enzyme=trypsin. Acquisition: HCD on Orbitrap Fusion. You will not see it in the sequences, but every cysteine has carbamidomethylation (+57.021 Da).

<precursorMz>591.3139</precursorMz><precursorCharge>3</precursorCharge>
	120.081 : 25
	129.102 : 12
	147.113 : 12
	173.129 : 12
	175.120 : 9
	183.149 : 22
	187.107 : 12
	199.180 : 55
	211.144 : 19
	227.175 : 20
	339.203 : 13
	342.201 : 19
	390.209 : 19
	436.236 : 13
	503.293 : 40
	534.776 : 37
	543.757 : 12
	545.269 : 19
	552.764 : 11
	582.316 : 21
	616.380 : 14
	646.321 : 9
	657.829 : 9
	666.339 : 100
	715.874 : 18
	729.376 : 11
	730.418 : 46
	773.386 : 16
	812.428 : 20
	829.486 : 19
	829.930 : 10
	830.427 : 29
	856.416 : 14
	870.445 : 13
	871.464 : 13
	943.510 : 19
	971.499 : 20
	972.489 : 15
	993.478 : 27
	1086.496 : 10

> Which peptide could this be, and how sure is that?
ILDVPLQHSDFFNVK
Est. probability: 0.90

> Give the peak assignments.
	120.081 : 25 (immonium F)
	129.102 : 12 (y_1-H2O)
	147.113 : 12 (y_1)
	173.129 : 12 (unassigned)
	175.120 : 9 (unassigned)
	183.149 : 22 (PL-CO internal)
	187.107 : 12 (unassigned)
	199.180 : 55 (a_2)
	211.144 : 19 (PL internal)
	227.175 : 20 (b_2)
	339.203 : 13 (PLQ internal)
	342.201 : 19 (b_3)
	390.209 : 19 (unassigned)
	436.236 : 13 (unassigned)
	503.293 : 40 (unassigned)
	534.776 : 37 (unassigned)
	543.757 : 12 (unassigned)
	545.269 : 19 (unassigned)
	552.764 : 11 (unassigned)
	582.316 : 21 (unassigned)
	616.380 : 14 (unassigned)
	646.321 : 9 (unassigned)
	657.829 : 9 (y_11-NH3++)
	666.339 : 100 (y_11++)
	715.874 : 18 (y_12++)
	729.376 : 11 (unassigned)
	730.418 : 46 (unassigned)
	773.386 : 16 (y_13++)
	812.428 : 20 (unassigned)
	829.486 : 19 (unassigned)
	829.930 : 10 (y_14++)
	830.427 : 29 (unassigned)
	856.416 : 14 (y_7)
	870.445 : 13 (unassigned)
	871.464 : 13 (unassigned)
	943.510 : 19 (unassigned)
	971.499 : 20 (unassigned)
	972.489 : 15 (unassigned)
	993.478 : 27 (y_8)
	1086.496 : 10 (unassigned)
Probably co-isolated: TKGVDEVTIVNILTNR/3 at m/z 591.34, with 175.120 (y_1); 390.209 (y_3); 503.293 (y_4); 616.380 (y_5); 729.376 (b_7); 730.418 (y_6); 829.486 (y_7); 830.427 (b_8); 943.510 (b_9)